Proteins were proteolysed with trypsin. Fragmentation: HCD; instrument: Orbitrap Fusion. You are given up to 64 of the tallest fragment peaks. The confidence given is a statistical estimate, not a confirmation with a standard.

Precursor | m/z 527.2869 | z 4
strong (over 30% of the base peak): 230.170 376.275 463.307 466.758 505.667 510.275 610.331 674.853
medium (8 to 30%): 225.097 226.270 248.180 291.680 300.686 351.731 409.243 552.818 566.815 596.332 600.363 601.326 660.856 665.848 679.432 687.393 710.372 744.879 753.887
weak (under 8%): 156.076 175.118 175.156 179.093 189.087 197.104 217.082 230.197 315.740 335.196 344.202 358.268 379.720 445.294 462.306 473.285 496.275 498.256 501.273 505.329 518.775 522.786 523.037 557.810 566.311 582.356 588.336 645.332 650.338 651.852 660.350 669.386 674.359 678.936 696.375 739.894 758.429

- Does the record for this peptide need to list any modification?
  Yes: a TMT 6/10/11-plex tag on the N-terminus, a TMT 6/10/11-plex tag on K1 and a TMT 6/10/11-plex tag on K13.

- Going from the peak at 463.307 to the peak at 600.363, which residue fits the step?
  The separation is 137.056, consistent with histidine (H) at residue mass 137.059.

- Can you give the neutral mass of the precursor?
  Mass (neutral) 2105.118 Da, computed as (m/z − 1.00728) × 4.

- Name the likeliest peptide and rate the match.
  [TMT6plex]-K[TMT6plex]DDDSLSEASHSK[TMT6plex] 99%

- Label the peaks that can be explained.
  m/z 189.09: SE-CO internal
m/z 197.10: SH-CO internal
m/z 217.08: SE internal
m/z 225.10: SH internal
m/z 230.17: whole tag
m/z 291.68: y3-H2O^2
m/z 300.69: y3^2
m/z 335.20: y4-H2O^2
m/z 344.20: y4^2
m/z 351.73: b2^2
m/z 358.27: y1-H2O
m/z 376.28: y1
m/z 379.72: y5^2
m/z 409.24: b3^2
m/z 445.29: y2-H2O
m/z 463.31: y2
m/z 466.76: b4^2
m/z 501.27: b5-H2O^2
m/z 510.28: b5^2
m/z 522.79: p-H2O^4
m/z 523.04: p-H2O^4 M+1
m/z 557.81: b6-H2O^2
m/z 566.82: b6^2
m/z 582.36: y3-H2O
m/z 600.36: y3
m/z 601.33: b7-H2O^2
m/z 610.33: b7^2
m/z 645.33: y10^2
m/z 665.85: b8-H2O^2
m/z 669.39: y4-H2O
m/z 674.85: b8^2
m/z 687.39: y4
m/z 710.37: b9^2
m/z 744.88: b10-H2O^2
m/z 753.89: b10^2
m/z 758.43: y5